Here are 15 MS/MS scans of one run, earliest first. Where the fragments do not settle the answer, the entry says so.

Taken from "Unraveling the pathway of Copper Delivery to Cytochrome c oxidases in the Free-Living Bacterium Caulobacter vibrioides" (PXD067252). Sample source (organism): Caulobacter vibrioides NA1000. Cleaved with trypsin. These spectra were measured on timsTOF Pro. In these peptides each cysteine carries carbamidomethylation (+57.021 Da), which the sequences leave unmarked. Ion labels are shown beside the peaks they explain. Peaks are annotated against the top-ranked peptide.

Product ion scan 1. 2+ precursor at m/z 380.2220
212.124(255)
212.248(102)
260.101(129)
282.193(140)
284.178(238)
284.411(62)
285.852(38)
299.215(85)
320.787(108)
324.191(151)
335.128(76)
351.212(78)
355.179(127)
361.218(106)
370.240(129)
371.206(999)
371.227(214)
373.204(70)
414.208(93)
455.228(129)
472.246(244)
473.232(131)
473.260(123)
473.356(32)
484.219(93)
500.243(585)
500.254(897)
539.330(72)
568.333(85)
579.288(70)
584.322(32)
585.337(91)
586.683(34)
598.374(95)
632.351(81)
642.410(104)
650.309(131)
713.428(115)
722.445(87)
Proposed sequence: unidentified

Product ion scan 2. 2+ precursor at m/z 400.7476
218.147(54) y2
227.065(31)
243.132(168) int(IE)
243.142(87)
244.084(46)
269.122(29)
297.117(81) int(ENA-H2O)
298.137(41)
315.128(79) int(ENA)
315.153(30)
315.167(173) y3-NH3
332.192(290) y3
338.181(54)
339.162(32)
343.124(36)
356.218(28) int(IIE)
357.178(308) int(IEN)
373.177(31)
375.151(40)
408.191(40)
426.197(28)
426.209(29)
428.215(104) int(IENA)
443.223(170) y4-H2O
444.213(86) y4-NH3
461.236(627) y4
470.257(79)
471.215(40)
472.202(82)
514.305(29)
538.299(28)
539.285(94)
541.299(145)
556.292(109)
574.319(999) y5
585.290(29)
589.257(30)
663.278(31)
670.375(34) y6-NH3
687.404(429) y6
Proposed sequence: IIIENAK [0.95]

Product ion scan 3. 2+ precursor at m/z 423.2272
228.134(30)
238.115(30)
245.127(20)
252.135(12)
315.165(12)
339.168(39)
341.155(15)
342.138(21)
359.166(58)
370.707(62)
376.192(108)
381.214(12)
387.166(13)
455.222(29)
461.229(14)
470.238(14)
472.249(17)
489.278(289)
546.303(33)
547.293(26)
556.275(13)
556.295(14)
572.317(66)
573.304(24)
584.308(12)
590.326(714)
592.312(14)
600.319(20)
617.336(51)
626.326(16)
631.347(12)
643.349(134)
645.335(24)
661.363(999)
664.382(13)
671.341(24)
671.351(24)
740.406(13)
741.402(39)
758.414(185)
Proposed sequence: no peptide assigned

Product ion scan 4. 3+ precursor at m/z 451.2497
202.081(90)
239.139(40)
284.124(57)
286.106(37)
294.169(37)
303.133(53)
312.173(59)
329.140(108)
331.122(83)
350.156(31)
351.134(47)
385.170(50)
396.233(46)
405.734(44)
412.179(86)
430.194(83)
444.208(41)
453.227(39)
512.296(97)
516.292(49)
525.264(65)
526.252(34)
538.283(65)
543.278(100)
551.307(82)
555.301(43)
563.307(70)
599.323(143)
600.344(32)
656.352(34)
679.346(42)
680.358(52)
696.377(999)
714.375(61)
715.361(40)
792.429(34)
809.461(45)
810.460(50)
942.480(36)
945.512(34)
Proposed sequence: unknown

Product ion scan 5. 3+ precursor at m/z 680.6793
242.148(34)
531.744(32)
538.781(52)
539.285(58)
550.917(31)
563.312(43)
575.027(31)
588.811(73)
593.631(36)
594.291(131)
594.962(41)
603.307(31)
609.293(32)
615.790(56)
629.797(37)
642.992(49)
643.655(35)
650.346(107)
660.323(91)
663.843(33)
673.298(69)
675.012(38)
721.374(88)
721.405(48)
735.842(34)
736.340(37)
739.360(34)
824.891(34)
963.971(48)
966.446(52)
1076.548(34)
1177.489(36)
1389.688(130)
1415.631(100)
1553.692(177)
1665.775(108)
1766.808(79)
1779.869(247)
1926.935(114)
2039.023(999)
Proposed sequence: not identified

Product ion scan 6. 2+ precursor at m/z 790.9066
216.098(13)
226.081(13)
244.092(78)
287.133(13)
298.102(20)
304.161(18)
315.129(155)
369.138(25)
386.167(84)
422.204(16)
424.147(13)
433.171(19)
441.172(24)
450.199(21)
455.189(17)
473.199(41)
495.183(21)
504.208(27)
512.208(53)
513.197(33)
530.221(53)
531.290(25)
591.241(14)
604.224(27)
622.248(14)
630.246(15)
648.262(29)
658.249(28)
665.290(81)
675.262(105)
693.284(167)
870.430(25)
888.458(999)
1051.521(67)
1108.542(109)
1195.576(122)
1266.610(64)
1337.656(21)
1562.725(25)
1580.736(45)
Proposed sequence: unknown
Some peaks fit a peptide that may have been co-isolated: NEAASGYPPYNIER [z=2] - b2 244.092, y2 304.161, b3 315.129, b4 386.167, b5 473.199, b6 530.221, y4 531.290, b7 693.284, y7 888.458, y8 1051.521, y9 1108.542, y10 1195.576, y11 1266.610, y12 1337.656

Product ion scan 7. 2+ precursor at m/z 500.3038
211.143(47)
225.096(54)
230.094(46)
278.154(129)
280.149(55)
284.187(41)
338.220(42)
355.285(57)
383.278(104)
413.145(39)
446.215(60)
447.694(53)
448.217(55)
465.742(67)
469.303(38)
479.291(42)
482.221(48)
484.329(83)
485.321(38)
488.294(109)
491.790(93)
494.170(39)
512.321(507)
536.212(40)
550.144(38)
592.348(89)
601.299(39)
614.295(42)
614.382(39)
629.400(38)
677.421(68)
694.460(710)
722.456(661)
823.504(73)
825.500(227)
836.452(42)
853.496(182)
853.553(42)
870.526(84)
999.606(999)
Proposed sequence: none found

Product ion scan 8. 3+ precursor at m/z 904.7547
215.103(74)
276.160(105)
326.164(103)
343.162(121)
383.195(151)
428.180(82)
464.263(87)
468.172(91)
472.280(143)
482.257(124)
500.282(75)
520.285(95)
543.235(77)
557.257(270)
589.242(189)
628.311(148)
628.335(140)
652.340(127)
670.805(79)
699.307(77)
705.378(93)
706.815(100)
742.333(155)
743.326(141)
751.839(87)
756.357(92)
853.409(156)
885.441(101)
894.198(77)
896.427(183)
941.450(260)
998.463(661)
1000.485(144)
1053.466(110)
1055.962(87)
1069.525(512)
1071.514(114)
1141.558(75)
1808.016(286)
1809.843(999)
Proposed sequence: unassigned

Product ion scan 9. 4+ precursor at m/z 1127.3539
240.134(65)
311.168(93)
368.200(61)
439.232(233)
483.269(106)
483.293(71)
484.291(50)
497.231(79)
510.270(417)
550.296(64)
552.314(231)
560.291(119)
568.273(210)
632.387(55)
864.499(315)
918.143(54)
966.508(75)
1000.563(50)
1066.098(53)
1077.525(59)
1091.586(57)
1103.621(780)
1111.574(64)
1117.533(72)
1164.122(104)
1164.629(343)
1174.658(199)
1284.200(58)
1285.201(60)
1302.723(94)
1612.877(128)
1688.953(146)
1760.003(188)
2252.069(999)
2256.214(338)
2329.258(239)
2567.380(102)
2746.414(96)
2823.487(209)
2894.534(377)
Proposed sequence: no reliable match

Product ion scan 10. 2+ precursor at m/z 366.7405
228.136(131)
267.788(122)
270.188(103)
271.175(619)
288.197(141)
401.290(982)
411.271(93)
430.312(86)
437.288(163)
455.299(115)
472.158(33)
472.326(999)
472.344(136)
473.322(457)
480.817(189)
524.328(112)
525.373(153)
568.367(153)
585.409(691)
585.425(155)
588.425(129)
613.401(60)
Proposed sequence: not identified

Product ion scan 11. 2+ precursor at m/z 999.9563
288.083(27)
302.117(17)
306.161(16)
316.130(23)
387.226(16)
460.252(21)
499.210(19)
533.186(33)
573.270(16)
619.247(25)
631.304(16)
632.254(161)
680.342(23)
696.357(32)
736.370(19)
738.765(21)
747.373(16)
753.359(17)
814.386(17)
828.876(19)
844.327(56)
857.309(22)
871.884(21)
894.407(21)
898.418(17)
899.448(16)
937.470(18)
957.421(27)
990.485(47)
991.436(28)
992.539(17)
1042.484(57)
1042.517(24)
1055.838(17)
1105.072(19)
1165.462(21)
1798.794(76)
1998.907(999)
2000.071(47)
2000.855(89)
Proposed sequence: no reliable match

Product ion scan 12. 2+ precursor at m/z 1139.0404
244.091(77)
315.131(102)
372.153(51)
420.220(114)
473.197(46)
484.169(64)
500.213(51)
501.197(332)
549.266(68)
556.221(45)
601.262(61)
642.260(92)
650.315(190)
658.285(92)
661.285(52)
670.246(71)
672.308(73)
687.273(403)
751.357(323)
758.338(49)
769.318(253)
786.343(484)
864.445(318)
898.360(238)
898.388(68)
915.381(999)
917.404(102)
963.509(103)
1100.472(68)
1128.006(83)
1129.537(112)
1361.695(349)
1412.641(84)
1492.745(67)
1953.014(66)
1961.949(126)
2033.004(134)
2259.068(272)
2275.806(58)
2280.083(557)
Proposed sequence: no peptide assigned
Some peaks fit a peptide that may have been co-isolated: NEAGEWVEPSDVVITTEGSTR [z=2] - b2 244.091, b3 315.131, b4 372.153, y4 420.220, b5 501.197, y5 549.266, y6 650.315, b6 687.273, y7 751.357, b7 786.343, y8 864.445, b8 915.381, y9 963.509, y13 1361.695, b13 1412.641, y18 1961.949

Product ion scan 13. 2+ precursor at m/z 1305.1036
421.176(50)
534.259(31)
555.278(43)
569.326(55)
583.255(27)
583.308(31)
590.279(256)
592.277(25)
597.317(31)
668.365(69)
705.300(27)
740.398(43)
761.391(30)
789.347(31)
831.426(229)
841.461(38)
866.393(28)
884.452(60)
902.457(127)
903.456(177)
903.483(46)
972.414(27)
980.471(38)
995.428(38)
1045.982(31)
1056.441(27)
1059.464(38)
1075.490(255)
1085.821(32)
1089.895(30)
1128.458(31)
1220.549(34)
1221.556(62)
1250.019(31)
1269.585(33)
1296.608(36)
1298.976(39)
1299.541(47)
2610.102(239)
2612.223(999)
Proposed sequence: none found
Some peaks fit a peptide that may have been co-isolated: APSIGELYAPQSNGFPTATDPCSAR [z=2] - b6 555.278, b7 668.365, y6 705.300, b8 831.426, b9 902.457, y10 1075.490

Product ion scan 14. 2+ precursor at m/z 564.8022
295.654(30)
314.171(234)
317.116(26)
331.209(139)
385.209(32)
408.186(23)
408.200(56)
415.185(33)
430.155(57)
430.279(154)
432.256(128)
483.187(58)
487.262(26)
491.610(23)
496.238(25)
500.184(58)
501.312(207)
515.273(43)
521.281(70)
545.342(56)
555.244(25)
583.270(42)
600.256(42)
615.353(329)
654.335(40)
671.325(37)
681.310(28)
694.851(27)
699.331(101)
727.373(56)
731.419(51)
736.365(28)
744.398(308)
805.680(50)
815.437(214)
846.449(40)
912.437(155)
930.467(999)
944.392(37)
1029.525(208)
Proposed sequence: unassigned

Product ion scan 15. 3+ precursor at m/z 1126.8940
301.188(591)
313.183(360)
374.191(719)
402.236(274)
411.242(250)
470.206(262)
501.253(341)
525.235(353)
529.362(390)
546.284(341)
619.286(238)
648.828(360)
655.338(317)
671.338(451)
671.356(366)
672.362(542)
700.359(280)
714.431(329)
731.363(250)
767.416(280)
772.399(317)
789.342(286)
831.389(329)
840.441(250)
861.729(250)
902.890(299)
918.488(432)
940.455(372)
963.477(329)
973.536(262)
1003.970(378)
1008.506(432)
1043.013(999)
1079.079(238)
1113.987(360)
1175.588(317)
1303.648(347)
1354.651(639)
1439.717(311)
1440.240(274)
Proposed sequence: unassigned